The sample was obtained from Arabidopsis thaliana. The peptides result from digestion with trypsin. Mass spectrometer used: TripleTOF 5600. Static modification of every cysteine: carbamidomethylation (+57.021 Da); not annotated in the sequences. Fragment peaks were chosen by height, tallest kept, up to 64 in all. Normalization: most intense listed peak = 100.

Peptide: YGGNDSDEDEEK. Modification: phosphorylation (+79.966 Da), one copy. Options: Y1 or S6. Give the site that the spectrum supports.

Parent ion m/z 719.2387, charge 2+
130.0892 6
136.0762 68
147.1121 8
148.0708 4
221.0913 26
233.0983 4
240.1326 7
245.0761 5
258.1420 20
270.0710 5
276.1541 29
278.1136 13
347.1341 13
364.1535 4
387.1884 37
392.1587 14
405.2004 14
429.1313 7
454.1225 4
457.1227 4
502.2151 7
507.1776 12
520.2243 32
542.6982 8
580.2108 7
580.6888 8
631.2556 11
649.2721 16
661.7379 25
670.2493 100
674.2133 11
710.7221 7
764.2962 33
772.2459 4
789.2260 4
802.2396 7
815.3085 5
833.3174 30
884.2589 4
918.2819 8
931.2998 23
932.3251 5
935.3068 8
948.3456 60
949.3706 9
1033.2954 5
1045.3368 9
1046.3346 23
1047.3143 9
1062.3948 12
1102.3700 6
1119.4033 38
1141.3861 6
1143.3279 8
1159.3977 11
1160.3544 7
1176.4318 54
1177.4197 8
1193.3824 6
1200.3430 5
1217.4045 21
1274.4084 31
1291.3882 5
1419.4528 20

The site that agrees with b2 at 221.0913, y7 at 931.2998 and y11 at 1274.4084 is S6 and not Y1. Assigned site S6: YGGNDS(ph)DEDEEK.

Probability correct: 99%
Peak annotations:
parent-H3PO4²⁺	670.2493
immonium Y	136.0762
y8-H3PO4	948.3456
y11-H3PO4	1176.4318
y10-H3PO4	1119.4033
y3-H2O	387.1884
y6	764.2962
y4	520.2243
y11	1274.4084
y7-H3PO4	833.3174
y2	276.1541
b2	221.0913
y7	931.2998
y8	1046.3346
y10	1217.4045
y2-H2O	258.1420
y5	649.2721
b4	392.1587
y3	405.2004
b3	278.1136
y9-H3PO4	1062.3948
b5	507.1776
y5-H2O	631.2556
y1	147.1121
y9²⁺	580.6888
b9-H3PO4	935.3068
y9-NH3	1143.3279
parent-NH3²⁺	710.7221
y4-H2O	502.2151
y9	1160.3544
b11-H3PO4	1193.3824
b9	1033.2954
b11	1291.3882
internal-DE	245.0761
y10-NH3	1200.3430